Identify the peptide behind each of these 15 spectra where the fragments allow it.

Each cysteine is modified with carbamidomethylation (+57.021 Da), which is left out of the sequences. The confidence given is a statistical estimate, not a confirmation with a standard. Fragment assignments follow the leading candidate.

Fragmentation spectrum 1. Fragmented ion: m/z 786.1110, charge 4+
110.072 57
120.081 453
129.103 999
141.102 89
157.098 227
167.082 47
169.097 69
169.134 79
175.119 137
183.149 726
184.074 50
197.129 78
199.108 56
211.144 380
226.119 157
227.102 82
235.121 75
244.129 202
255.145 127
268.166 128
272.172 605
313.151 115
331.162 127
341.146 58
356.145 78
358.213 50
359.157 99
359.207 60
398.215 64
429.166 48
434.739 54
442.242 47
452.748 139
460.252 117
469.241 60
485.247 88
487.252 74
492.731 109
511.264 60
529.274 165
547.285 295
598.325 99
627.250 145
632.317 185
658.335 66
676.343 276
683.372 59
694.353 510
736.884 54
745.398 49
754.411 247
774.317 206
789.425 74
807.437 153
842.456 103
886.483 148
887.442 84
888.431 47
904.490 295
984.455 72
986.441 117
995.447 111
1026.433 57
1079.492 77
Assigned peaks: 175.119 [y1] | 272.172 [y2] | 359.207 [y3] | 460.252 [y4] | 547.285 [y5] | 694.353 [y6] | 807.437 [y7] | 904.490 [y8] | 452.748 [y8^2+] | 157.098 [b2] | 244.129 [b3] | 359.157 [b4] | 487.252 [b5] | 683.372 [b7] | 754.411 [b8] | 255.145 [y2-17] | 442.242 [y4-18] | 529.274 [y5-18] | 676.343 [y6-18] | 789.425 [y7-18] | 886.483 [y8-18] | 226.119 [b3-18] | 341.146 [b4-18] | 469.241 [b5-18] | 235.121 [b5-18^2+] | 986.441 [b19-98^2+] | 1026.433 [b19-18^2+] | 129.103 [a2] | 331.162 [a4] | 141.102 [AP-28 internal] | 169.097 [AP internal] | 169.134 [PV-28 internal] | 183.149 [PL-28 internal] | 197.129 [PV internal] | 199.108 [TP internal] | 211.144 [PL internal] | 227.102 [PE internal] | 268.166 [PVA internal] | 356.145 [PEE internal] | 358.213 [PLF internal] | 110.072 [imm(H)] | 120.081 [imm(F)]
Sequence: GVSDKPVAPEEMS(+79.97)PHPDDTPAPLFSTSPR (0.60) / GVSDKPVAPEEMSPHPDDT(+79.97)PAPLFSTSPR (0.20) / GVSDKPVAPEEMSPHPDDTPAPLFS(+79.97)TSPR (0.10) / GVSDKPVAPEEMSPHPDDTPAPLFSTS(+79.97)PR (0.05)
Too few site-determining ions to place the modification firmly.

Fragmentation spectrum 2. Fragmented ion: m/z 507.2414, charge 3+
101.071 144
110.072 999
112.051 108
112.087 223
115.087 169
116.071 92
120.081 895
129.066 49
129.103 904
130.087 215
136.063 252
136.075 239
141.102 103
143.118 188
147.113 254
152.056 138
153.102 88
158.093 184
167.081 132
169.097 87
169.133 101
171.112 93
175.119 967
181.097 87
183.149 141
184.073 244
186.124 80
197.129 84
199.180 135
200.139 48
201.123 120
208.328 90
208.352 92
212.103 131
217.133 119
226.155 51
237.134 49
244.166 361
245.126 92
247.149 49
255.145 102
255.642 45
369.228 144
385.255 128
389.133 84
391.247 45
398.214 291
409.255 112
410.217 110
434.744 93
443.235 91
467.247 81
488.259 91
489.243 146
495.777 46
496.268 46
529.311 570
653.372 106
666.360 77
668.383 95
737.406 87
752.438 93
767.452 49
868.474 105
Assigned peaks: 175.119 [y1] | 529.311 [y5] | 666.360 [y6] | 495.777 [y9^2+] | 158.093 [y1-17] | 110.072 [imm(H)] | 112.087 [imm(R-17)]
Sequence: KS(+79.97)SM(+15.99)PNLHPSGIR (0.55) / KSS(+79.97)M(+15.99)PNLHPSGIR (0.35)
Too few site-determining ions to place the modification firmly.

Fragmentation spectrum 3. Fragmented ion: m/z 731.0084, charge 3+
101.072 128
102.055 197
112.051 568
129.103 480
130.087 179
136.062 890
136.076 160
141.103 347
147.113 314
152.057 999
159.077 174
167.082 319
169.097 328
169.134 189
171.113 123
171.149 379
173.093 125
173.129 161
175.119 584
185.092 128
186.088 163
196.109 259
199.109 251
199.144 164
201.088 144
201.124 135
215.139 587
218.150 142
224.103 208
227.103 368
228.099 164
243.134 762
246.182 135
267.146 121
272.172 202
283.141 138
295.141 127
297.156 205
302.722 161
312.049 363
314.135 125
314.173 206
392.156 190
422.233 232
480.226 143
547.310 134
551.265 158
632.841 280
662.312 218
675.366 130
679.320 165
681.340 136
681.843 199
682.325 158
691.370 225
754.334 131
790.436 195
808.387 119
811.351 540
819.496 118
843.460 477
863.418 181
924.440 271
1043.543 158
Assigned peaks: 147.113 [y1] | 246.182 [y2] | 547.310 [y5] | 675.366 [y6] | 843.460 [y8] | 422.233 [y8^2+] | 1043.543 [y10] | 243.134 [b2] | 314.173 [b3] | 129.103 [y1-18] | 130.087 [y1-17] | 215.139 [a2] | 297.156 [PAQ internal] | 314.135 [PES internal] | 101.072 [imm(Q)] | 102.055 [imm(E)]
Sequence: LEAPESSAS(+79.97)PVAEPAQATEVK (0.75) / LEAPESS(+79.97)ASPVAEPAQATEVK (0.10) / LEAPES(+79.97)SASPVAEPAQATEVK (0.05)
Too few site-determining ions to place the modification firmly.

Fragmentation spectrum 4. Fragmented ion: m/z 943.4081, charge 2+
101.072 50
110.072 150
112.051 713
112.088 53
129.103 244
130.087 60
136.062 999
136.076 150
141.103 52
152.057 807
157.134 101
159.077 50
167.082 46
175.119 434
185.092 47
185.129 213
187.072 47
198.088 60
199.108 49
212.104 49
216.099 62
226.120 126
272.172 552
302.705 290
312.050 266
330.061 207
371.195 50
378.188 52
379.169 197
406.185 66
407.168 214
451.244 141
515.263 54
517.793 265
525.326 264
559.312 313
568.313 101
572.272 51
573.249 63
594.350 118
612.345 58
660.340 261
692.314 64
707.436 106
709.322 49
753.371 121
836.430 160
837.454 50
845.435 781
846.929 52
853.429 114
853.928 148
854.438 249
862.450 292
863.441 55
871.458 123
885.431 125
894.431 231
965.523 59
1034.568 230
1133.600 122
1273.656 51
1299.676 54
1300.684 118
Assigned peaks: 175.119 [y1] | 272.172 [y2] | 525.326 [y4] | 185.129 [b2] | 371.195 [b4] | 594.350 [y5-98] | 707.436 [y6-98] | 1034.568 [y9-98] | 517.793 [y9-98^2+] | 568.313 [y10-98^2+] | 709.322 [y12-98^2+] | 157.134 [a2] | 112.088 [imm(R-17)]
Sequence: LAADS(+79.97)DTPTELS(+79.97)PRPR (0.55) / LAADSDT(+79.97)PTELS(+79.97)PRPR (0.40)
Too few site-determining ions to place the modification firmly.

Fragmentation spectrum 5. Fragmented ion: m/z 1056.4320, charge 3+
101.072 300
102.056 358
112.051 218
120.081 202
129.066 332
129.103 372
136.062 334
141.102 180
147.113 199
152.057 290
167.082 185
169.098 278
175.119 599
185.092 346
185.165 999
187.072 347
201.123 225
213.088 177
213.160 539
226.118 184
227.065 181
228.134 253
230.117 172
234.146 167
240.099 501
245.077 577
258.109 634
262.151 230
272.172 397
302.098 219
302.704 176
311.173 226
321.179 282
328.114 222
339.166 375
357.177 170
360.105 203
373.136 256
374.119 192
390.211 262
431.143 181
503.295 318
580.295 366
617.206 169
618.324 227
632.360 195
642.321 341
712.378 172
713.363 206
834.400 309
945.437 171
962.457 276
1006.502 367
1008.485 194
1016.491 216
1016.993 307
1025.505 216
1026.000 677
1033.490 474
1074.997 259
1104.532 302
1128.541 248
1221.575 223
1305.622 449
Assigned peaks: 175.119 [y1] | 262.151 [y2] | 390.211 [y3] | 503.295 [y4] | 618.324 [y5] | 834.400 [y7] | 962.457 [y8] | 1033.490 [y9] | 1104.532 [y10] | 258.109 [b2] | 357.177 [b3] | 945.437 [y8-17] | 240.099 [b2-18] | 339.166 [b3-18] | 102.056 [a1] | 230.117 [a2] | 302.098 [DDA internal] | 360.105 [EDD internal] | 374.119 [EED internal] | 431.143 [EDDA internal] | 101.072 [imm(Q)]
Sequence: EQVQYEEDDAESTQMS(+79.97)LAAQTDDIQSR (0.55) / EQVQY(+79.97)EEDDAESTQMSLAAQTDDIQSR (0.25) / EQVQYEEDDAES(+79.97)TQMSLAAQTDDIQSR (0.05) / EQVQYEEDDAEST(+79.97)QMSLAAQTDDIQSR (0.05)
Too few site-determining ions to place the modification firmly.

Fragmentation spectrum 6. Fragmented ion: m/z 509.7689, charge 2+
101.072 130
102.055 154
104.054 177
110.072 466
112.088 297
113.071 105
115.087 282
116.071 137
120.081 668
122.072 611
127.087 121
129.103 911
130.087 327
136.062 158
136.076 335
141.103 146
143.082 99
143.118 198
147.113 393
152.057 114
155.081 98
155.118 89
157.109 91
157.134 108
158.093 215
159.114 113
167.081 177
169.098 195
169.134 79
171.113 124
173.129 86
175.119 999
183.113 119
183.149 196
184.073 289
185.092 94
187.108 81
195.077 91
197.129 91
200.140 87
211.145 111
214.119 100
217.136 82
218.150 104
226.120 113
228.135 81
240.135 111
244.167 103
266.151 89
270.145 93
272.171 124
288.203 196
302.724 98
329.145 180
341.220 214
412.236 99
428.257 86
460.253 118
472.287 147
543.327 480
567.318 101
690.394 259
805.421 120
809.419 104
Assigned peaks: 175.119 [y1] | 543.327 [y5] | 690.394 [y6] | 805.421 [y7] | 214.119 [b2] | 329.145 [b3] | 157.109 [y1-18] | 158.093 [y1-17] | 270.145 [PTA internal] | 112.088 [imm(R-17)] | 120.081 [imm(F)]
Sequence: VNDFPTAVR (0.99)
Matched intensity: 28% | Order not fixed by the main ion series: V1-N2, P5-V8

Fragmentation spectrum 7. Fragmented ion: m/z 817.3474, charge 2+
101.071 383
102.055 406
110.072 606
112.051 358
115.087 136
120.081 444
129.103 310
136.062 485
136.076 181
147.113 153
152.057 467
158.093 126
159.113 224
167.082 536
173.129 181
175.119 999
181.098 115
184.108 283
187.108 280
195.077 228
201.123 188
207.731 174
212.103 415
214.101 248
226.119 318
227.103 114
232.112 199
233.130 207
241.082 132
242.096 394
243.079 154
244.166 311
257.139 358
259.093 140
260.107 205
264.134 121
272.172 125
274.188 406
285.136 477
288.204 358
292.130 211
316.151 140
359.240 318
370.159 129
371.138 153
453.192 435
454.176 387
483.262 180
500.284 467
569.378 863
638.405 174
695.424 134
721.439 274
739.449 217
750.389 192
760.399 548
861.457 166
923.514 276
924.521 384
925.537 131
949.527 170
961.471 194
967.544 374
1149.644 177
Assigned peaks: 175.119 [y1] | 288.204 [y2] | 359.240 [y3] | 569.378 [y5] | 260.107 [b2] | 158.093 [y1-17] | 638.405 [y6-98] | 739.449 [y7-98] | 967.544 [y9-98] | 242.096 [b2-18] | 243.079 [b2-17] | 370.159 [b3-18] | 371.138 [b3-17] | 101.071 [a1] | 232.112 [a2]
Sequence: QMQT(+79.97)PMTS(+79.97)PLAIR (0.95)
Matched intensity: 27% | Order not fixed by the main ion series: Q1-M2, Q3-S8, P9-L10

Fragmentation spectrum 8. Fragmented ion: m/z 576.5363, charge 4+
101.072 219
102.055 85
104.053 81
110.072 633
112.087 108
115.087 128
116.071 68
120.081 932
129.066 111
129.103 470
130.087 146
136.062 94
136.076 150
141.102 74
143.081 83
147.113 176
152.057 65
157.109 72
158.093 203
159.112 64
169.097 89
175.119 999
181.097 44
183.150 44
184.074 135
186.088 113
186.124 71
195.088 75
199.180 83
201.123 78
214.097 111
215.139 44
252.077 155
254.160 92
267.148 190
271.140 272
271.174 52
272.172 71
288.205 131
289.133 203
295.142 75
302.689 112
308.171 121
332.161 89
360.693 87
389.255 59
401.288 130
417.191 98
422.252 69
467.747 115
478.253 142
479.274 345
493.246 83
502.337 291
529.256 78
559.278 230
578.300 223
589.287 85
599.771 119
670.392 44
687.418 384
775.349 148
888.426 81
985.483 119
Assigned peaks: 175.119 [y1] | 288.205 [y2] | 401.288 [y3] | 502.337 [y4] | 687.418 [y6] | 308.171 [b3] | 157.109 [y1-18] | 158.093 [y1-17] | 271.174 [y2-17] | 670.392 [y6-17] | 467.747 [b10-98^2+] | 599.771 [b12-18^2+] | 186.088 [GAG internal] | 101.072 [imm(Q)] | 110.072 [imm(H)] | 112.087 [imm(R-17)]
Sequence: LGHGSSLRGS(+79.97)PSASNGAGQTLLR (0.50) / LGHGS(+79.97)SLRGSPSASNGAGQTLLR (0.20) / LGHGSS(+79.97)LRGSPSASNGAGQTLLR (0.15) / other (0.15)
Too few site-determining ions to place the modification firmly.

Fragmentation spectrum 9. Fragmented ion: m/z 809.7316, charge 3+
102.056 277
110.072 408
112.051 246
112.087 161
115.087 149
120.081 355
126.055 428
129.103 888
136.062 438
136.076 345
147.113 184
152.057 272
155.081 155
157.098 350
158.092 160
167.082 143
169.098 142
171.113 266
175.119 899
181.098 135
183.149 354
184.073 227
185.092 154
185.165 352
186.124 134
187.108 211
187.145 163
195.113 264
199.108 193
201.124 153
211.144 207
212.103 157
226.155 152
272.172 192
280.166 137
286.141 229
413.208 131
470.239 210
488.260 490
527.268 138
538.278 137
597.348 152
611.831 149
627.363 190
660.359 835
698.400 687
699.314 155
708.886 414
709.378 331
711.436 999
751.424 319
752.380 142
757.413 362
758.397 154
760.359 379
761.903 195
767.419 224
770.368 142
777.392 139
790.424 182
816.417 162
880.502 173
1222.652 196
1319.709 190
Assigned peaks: 175.119 [y1] | 488.260 [y6] | 698.400 [y8] | 157.098 [b2] | 286.141 [b3] | 158.092 [y1-17] | 767.419 [y9-98] | 880.502 [y10-98] | 1222.652 [y14-98] | 611.831 [y14-98^2+] | 1319.709 [y15-98] | 660.359 [y15-98^2+] | 708.886 [y16-98^2+] | 757.413 [y17-98^2+] | 129.103 [a2] | 102.056 [imm(E)] | 112.087 [imm(R-17)]
Sequence: GVEMNAITPPPPSSALS(+79.97)PLGAAGGR (0.90)
Matched intensity: 38% | Order not fixed by the main ion series: G1-V2, M4-S17, P18-L19, G20-G24

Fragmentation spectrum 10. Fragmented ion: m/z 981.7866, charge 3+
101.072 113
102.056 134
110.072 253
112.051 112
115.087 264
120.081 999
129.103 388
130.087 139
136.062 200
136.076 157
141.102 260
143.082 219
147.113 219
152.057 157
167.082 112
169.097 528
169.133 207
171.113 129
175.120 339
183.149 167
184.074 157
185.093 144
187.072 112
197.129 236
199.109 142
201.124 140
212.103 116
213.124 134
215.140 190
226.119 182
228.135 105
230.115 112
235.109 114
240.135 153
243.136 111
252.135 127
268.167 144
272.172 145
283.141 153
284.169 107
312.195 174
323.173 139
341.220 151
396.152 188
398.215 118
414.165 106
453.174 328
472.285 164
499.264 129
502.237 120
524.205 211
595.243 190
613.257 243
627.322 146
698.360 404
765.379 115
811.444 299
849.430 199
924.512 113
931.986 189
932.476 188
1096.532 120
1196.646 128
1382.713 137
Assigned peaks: 147.113 [y1] | 284.169 [y2] | 398.215 [y3] | 499.264 [y4] | 627.322 [y5] | 698.360 [y6] | 811.444 [y7] | 924.512 [y8] | 1196.646 [y11] | 1382.713 [y13] | 765.379 [y14^2+] | 849.430 [y16^2+] | 143.082 [b2] | 230.115 [b3] | 129.103 [y1-18] | 130.087 [y1-17] | 212.103 [b3-18] | 414.165 [b5-18] | 613.257 [b8-18] | 115.087 [a2] | 101.072 [imm(Q)] | 102.056 [imm(E)] | 110.072 [imm(H)] | 120.081 [imm(F)]
Sequence: AASSDAGAIFSST(+79.97)PAFGEGNTLLAQTNHK (0.45) / AASSDAGAIFSS(+79.97)TPAFGEGNTLLAQTNHK (0.20) / AASS(+79.97)DAGAIFSSTPAFGEGNTLLAQTNHK (0.15) / AASSDAGAIFS(+79.97)STPAFGEGNTLLAQTNHK (0.15)
Too few site-determining ions to place the modification firmly.

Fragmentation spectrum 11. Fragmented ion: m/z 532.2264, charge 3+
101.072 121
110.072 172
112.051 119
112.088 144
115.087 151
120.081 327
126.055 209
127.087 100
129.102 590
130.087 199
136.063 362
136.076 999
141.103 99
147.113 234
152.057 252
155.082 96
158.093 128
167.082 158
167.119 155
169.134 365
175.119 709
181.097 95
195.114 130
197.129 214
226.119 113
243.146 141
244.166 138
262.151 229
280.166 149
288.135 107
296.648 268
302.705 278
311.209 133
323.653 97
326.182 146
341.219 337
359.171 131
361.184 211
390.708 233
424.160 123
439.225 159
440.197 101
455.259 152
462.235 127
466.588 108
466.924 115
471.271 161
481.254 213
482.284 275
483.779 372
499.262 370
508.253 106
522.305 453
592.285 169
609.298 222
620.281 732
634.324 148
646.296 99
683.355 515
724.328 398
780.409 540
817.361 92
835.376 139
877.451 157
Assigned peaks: 175.119 [y1] | 361.184 [y3] | 181.097 [y3^2+] | 508.253 [y4] | 499.262 [b5] | 158.093 [y1-17] | 835.376 [y9-98] | 481.254 [b5-18] | 471.271 [a5] | 112.088 [imm(R-17)] | 120.081 [imm(F)] | 136.076 [imm(Y)]
Sequence: RGPSTYGGGS(+79.97)SFADR (0.55) / RGPSTYGGGSS(+79.97)FADR (0.30) / other (0.15)
Too few site-determining ions to place the modification firmly.

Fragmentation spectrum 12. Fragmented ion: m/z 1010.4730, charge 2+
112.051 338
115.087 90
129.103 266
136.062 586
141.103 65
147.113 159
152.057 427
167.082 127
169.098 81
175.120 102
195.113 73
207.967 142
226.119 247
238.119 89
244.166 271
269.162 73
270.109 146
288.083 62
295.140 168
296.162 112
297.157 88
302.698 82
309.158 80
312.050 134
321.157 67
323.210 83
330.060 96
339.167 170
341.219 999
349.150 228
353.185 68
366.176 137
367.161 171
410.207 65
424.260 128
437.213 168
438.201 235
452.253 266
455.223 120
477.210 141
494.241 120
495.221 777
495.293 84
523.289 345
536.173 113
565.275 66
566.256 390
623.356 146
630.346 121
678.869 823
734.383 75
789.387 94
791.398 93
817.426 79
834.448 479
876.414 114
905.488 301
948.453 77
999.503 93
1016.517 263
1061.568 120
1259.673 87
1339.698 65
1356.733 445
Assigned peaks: 147.113 [y1] | 244.166 [y2] | 341.219 [y3] | 623.356 [y6] | 834.448 [y8] | 905.488 [y9] | 1061.568 [y11] | 1259.673 [y13] | 630.346 [y13^2+] | 1356.733 [y14] | 678.869 [y14^2+] | 536.173 [b5] | 129.103 [y1-18] | 323.210 [y3-18] | 452.253 [y4-17] | 817.426 [y8-17] | 1339.698 [y14-17] | 734.383 [y16-17^2+] | 270.109 [b3-98] | 367.161 [b4-98] | 438.201 [b5-98] | 495.221 [b6-98] | 566.256 [b7-98] | 141.103 [PA-28 internal] | 169.098 [PA internal] | 195.113 [PP internal] | 226.119 [PQ internal] | 296.162 [PPT internal] | 297.157 [PAGA internal] | 353.185 [PPTG internal] | 366.176 [PNGP internal] | 523.289 [PPTGVA internal]
Sequence: (+42.01)-SAS(+79.97)PAGAPPTGVAPNGPQPPK (0.75) / (+42.01)-S(+79.97)ASPAGAPPTGVAPNGPQPPK (0.15)
Too few site-determining ions to place the modification firmly.

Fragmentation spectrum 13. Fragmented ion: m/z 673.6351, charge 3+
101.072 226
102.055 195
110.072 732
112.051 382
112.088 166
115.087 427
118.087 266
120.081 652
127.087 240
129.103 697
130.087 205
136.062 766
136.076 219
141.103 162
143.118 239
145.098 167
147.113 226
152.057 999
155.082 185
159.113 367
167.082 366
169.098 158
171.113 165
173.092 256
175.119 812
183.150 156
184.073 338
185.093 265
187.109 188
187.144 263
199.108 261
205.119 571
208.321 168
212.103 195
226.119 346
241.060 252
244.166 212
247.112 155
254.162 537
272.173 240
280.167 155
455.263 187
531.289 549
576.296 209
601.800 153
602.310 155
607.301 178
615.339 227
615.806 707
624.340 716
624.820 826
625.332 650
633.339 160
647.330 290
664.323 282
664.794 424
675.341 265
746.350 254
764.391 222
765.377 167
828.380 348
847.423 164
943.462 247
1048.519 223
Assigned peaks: 118.087 [y1] | 205.119 [y2] | 664.794 [b11^2+] | 187.109 [y2-18] | 828.380 [b7-98] | 746.350 [b13-98^2+] | 101.072 [imm(Q)] | 110.072 [imm(H)] | 112.088 [imm(R-17)] | 120.081 [imm(F)]
Sequence: RNNM(+15.99)LNS(+79.97)PPAHFNPQSV (0.90)
Matched intensity: 18% | Order not fixed by the main ion series: R1-H11, F12-Q15

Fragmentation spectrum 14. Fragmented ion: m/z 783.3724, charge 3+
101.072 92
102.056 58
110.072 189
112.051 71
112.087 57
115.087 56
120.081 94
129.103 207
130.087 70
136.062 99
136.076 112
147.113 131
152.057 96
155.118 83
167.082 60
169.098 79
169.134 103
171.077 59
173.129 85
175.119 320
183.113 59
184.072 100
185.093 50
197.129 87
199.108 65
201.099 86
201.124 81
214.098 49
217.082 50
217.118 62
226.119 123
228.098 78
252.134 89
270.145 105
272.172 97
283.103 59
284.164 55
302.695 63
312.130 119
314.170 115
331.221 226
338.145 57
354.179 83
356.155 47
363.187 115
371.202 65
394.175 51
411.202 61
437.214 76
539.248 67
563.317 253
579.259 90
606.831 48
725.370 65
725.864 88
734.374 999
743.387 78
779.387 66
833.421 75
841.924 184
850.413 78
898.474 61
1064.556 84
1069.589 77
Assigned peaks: 147.113 [y1] | 363.187 [y3] | 579.259 [y5] | 779.387 [y7] | 850.413 [y8] | 1064.556 [y10] | 841.924 [y15^2+] | 898.474 [y16^2+] | 129.103 [y1-18] | 130.087 [y1-17] | 833.421 [y15-17^2+] | 171.077 [b2-98] | 228.098 [b3-98] | 356.155 [b4-98] | 101.072 [imm(Q)] | 102.056 [imm(E)] | 110.072 [imm(H)]
Sequence: TS(+79.97)GQVLPQQHQTLASISESEK (0.75) / T(+79.97)SGQVLPQQHQTLASISESEK (0.20)
Too few site-determining ions to place the modification firmly.

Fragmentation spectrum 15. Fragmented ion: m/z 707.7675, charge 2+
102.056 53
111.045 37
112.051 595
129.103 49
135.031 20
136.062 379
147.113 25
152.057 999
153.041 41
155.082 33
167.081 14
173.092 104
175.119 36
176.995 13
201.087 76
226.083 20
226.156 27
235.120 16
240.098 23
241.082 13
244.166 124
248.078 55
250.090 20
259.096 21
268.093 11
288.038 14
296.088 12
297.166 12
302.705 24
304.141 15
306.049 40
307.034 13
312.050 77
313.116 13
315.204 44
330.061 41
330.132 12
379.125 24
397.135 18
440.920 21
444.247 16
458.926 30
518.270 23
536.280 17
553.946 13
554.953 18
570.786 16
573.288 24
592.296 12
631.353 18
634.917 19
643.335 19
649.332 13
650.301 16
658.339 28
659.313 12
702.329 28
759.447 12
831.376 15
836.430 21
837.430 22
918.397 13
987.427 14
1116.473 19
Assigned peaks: 147.113 [y1] | 244.166 [y2] | 315.204 [y3] | 444.247 [y4] | 573.288 [y5] | 702.329 [y6] | 831.376 [y7] | 918.397 [y8] | 201.087 [b2] | 330.132 [b3] | 129.103 [y1-18] | 226.156 [y2-18] | 987.427 [y9-98] | 1116.473 [y10-98] | 173.092 [a2] | 102.056 [imm(E)]
Sequence: AEES(+79.97)SEEEEAPK (0.85) / other (0.15)
Matched intensity: 18% | Order not fixed by the main ion series: A1-E2

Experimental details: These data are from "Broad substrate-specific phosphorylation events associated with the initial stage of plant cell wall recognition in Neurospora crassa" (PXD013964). Species of origin: Neurospora crassa. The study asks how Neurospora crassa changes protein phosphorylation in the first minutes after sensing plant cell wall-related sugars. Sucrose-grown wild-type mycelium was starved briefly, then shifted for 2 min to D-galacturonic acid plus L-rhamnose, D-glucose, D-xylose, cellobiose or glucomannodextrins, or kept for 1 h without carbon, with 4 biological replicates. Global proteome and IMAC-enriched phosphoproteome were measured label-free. Proteolysis was carried out with trypsin. The instrument was Q Exactive.